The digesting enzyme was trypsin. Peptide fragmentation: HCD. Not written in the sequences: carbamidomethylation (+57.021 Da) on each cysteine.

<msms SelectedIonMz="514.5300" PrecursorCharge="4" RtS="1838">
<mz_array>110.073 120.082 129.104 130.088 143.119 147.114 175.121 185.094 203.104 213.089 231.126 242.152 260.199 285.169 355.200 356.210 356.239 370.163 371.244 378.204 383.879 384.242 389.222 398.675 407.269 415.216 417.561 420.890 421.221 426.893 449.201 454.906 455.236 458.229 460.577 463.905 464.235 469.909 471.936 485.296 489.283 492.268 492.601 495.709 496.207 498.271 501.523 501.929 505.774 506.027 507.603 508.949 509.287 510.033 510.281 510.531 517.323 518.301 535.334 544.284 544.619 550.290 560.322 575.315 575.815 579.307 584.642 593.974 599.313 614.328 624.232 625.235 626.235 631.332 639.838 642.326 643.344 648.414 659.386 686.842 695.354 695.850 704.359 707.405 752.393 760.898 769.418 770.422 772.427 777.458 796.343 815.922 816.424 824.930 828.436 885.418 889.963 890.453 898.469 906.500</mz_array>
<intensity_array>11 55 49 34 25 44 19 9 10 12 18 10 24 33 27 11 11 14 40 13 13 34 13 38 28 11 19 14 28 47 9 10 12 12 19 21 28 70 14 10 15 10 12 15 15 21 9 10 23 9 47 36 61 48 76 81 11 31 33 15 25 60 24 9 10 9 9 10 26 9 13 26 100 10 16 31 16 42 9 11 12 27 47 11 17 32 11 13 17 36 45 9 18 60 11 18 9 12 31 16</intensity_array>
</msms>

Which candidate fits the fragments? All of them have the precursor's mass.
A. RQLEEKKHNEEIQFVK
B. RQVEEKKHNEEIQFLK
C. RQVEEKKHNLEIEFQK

It is B, RQVEEKKHNEEIQFLK. Match counts for b and y ions: 3 for A, 26 for B and 12 for C.

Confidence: 90%
What each peak is:
510.53 p-NH3++++ isotope
510.28 p-NH3++++
469.91 b11+++
509.29 b8-H2O++
550.29 b13+++
824.93 b13++
120.08 imm. F
129.10 y1-H2O
510.03 p-H2O++++
426.89 b10+++
704.36 b11++
507.60 b12+++
147.11 y1
648.41 y5
777.46 y6
384.24 b3
130.09 y1-NH3
535.33 y4
285.17 b2
760.90 b12++
518.30 y4-NH3
642.33 b5
898.47 b14++
407.27 y3
695.85 b11-NH3++
599.31 b14+++
260.20 y2
816.42 b13-NH3++
752.39 b12-NH3++
906.50 y7
639.84 b10++
471.94 y11+++
383.88 b9+++
389.22 int IQF
770.42 b6
695.35 b11-H2O++
110.07 imm. H
707.41 y11++
575.82 b9++ isotope
242.15 int IQ
579.31 y9++
815.92 b13-H2O++
614.33 a5
575.32 b9++